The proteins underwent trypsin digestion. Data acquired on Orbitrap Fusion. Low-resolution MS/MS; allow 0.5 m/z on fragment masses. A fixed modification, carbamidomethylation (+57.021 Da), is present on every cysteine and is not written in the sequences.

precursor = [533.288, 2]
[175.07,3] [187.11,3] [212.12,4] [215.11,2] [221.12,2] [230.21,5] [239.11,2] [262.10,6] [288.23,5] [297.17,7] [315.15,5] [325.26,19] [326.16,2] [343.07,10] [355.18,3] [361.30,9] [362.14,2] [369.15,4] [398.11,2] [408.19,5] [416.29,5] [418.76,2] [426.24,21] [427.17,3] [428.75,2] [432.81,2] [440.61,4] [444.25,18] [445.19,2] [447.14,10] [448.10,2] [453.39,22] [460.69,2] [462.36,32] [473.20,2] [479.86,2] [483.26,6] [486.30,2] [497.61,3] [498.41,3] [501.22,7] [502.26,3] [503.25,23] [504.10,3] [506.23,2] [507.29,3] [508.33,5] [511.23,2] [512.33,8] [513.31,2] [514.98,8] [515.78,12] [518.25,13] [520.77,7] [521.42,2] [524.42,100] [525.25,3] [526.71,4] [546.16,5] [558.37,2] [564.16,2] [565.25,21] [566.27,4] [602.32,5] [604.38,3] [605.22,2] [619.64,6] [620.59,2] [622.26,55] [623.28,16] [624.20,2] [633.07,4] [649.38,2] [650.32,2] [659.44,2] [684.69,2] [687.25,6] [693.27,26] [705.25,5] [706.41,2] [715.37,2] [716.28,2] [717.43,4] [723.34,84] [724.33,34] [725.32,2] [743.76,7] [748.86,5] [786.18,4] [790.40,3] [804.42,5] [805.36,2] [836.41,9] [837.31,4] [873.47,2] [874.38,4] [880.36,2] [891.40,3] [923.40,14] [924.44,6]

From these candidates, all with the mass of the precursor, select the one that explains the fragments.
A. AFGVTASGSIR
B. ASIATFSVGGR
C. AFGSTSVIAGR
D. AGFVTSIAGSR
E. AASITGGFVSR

E = AASITGGFVSR.

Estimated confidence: 99%
Peak labels: y1 at 175.07; b3-H2O at 212.12; b3 at 230.21; y2 at 262.10; a4 at 315.15; b4-H2O at 325.26; b4 at 343.07; y3 at 361.30; y3 iso1 at 362.14; b5-H2O at 426.24; b5-H2O iso1 at 427.17; b5 at 444.25; b5 iso1 at 445.19; y9-H2O++ at 453.39; y9++ at 462.36; b6-H2O at 483.26; b6 at 501.22; b6 iso1 at 502.26; y4 at 508.33; parent-H2O++ at 524.42; b7 at 558.37; y5 at 565.25; y5 iso1 at 566.27; y6 at 622.26; y6 iso1 at 623.28; b8-H2O at 687.25; y7 at 723.34; y7 iso1 at 724.33; b9 at 804.42; b9 iso1 at 805.36; y8 at 836.41; y8 iso1 at 837.31; b10-H2O at 873.47; b10 at 891.40; y9 at 923.40; y9 iso1 at 924.44